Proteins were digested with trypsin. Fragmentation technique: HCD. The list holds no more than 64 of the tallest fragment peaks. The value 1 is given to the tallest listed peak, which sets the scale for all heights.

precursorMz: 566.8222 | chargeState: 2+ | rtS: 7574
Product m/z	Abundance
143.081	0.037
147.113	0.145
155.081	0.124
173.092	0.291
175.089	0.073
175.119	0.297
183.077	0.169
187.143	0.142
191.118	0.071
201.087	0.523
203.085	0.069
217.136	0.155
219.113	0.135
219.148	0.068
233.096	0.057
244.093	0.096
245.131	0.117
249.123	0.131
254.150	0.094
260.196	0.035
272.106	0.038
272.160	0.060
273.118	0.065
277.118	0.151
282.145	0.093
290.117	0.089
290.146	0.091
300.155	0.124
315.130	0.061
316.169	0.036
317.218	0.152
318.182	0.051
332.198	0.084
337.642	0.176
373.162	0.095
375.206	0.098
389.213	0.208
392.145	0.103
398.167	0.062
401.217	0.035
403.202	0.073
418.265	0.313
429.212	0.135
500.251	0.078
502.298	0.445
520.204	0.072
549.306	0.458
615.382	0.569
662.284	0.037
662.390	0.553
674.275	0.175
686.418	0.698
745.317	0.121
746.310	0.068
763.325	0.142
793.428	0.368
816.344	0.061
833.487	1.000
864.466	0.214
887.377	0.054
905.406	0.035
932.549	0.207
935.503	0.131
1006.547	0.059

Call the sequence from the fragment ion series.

The precursor is at m/z 566.8222, its charge is 2+, and its neutral mass is 1131.630 Da.

Stepping through the y ions from the C-terminus, beginning from water plus a proton (19.018):
y1 175.119: +156.101 = R
y2 290.146: +115.027 = D
y3 389.213: +99.067 = V
y4 502.298: +113.085 = L/I
y5 615.382: +113.084 = L/I
y6 686.418: +71.036 = A
y7 833.487: +147.069 = F
y8 932.549: +99.062 = V
Step from the final y ion to the whole peptide (MH+): 200.09 = a gap (could be A + E, in either order)

b ions, from the N-terminus, starting at a proton (1.007):
b2 201.087: +200.080 = a gap (could be A + E, in either order)
b3 300.155: +99.068 = V

Combined: <gap 200.080>VFALLVDR. These steps give only the mass of each gap. Mass does not tell L from I, so L stands for either.

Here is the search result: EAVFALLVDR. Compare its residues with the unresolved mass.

- EA: calculated 200.080, observed 200.080
Its calculated mass is 1131.629 Da, and the precursor gives 1131.630.

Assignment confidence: very strong, 99%
Peaks accounted for: 175.119 y(1); 290.146 y(2); 389.213 y(3); 502.298 y(4); 615.382 y(5); 686.418 y(6); 833.487 y(7); 932.549 y(8); 201.087 b(2); 300.155 b(3); 273.118 y(2)-NH3; 183.077 b(2)-H2O; 282.145 b(3)-H2O; 429.212 b(4)-H2O; 500.251 b(5)-H2O; 173.092 a(2); 272.160 a(3); 191.118 internal FA-CO; 219.113 internal FA; 318.182 internal AVF; 332.198 internal FAL
Apparently also in the isolation window: FEDQATAAAMLMTGIK [z=3] - 147.113 y(1); 260.196 y(2); 277.118 b(2); 317.218 y(3); 392.145 b(3); 418.265 y(4); 520.204 b(4); 549.306 y(5); 662.390 y(6); 763.325 b(7); 793.428 y(7); 864.466 y(8); 935.503 y(9); 1006.547 y(10)